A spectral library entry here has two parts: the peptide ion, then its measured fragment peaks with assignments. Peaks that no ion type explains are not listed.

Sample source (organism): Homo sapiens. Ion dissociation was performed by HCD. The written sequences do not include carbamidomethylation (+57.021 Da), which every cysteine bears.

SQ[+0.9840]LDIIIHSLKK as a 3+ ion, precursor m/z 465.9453
mass:201.123 | i:999 | assignment:int SL
mass:189.087 | i:729 | assignment:a(2)
mass:217.082 | i:624 | assignment:b(2)
mass:590.377 | i:620 | assignment:y(10) 2+
mass:129.102 | i:292 | assignment:y(1)-H2O
mass:147.113 | i:268 | assignment:y(1)
mass:533.835 | i:268 | assignment:y(9) 2+
mass:229.118 | i:251 | assignment:int LD
mass:725.467 | i:235 | assignment:y(6)
mass:476.322 | i:187 | assignment:y(8) 2+
mass:838.552 | i:180 | assignment:y(7)
mass:612.383 | i:174 | assignment:y(5)
mass:342.202 | i:159 | assignment:int LDI
mass:419.778 | i:106 | assignment:y(7) 2+
mass:475.324 | i:105 | assignment:y(4)
mass:130.086 | i:105 | assignment:y(1)-NH3
mass:199.180 | i:63 | assignment:int II-CO
mass:110.072 | i:58 | assignment:immonium H
mass:645.893 | i:54 | assignment:y(11)-H2O 2+
mass:951.633 | i:51 | assignment:y(8)
mass:581.371 | i:47 | assignment:y(10)-H2O 2+
mass:1066.667 | i:43 | assignment:y(9)
mass:275.207 | i:42 | assignment:y(2)
mass:654.898 | i:38 | assignment:y(11) 2+
mass:183.113 | i:36 | assignment:int SL-H2O
mass:227.175 | i:31 | assignment:int II
Match confidence: very high

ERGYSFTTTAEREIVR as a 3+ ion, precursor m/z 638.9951
mass:136.076 | i:999 | assignment:immonium Y
mass:175.119 | i:512 | assignment:y(1)
mass:815.416 | i:261 | assignment:y(14) 2+
mass:595.981 | i:248 | assignment:y(15) 3+
mass:120.081 | i:199 | assignment:immonium F
mass:632.992 | i:178 | assignment:prec-H2O 3+
mass:705.374 | i:164 | assignment:y(12) 2+
mass:764.855 | i:131 | assignment:b(13) 2+
mass:269.125 | i:129 | assignment:b(2)-NH3
mass:855.470 | i:127 | assignment:y(7)-NH3
mass:336.711 | i:119 | assignment:y(5) 2+
mass:740.336 | i:111 | assignment:b(6)
mass:956.517 | i:95 | assignment:y(8)-NH3
mass:593.268 | i:89 | assignment:b(5)
mass:516.316 | i:88 | assignment:y(4)
mass:784.435 | i:87 | assignment:y(6)-NH3
mass:661.857 | i:87 | assignment:y(11) 2+
mass:387.272 | i:84 | assignment:y(3)
mass:870.933 | i:83 | assignment:b(15) 2+
mass:102.055 | i:83 | assignment:a(1)
mass:821.401 | i:74 | assignment:b(14) 2+
mass:286.152 | i:72 | assignment:b(2)
mass:185.092 | i:72 | assignment:int TT-H2O
mass:588.324 | i:68 | assignment:y(10) 2+
mass:158.093 | i:64 | assignment:y(1)-NH3
mass:655.389 | i:60 | assignment:y(5)-NH3
mass:712.342 | i:57 | assignment:a(6)
mass:203.103 | i:57 | assignment:int TT
mass:841.384 | i:56 | assignment:b(7)
mass:112.087 | i:55 | assignment:immonium R-NH3
mass:823.374 | i:54 | assignment:b(7)-H2O
mass:786.905 | i:51 | assignment:y(13) 2+
mass:1057.568 | i:50 | assignment:y(9)-NH3
mass:700.333 | i:41 | assignment:b(12) 2+
mass:924.424 | i:39 | assignment:b(8)-H2O
mass:274.188 | i:39 | assignment:y(2)
mass:537.800 | i:39 | assignment:y(9) 2+
Match confidence: very high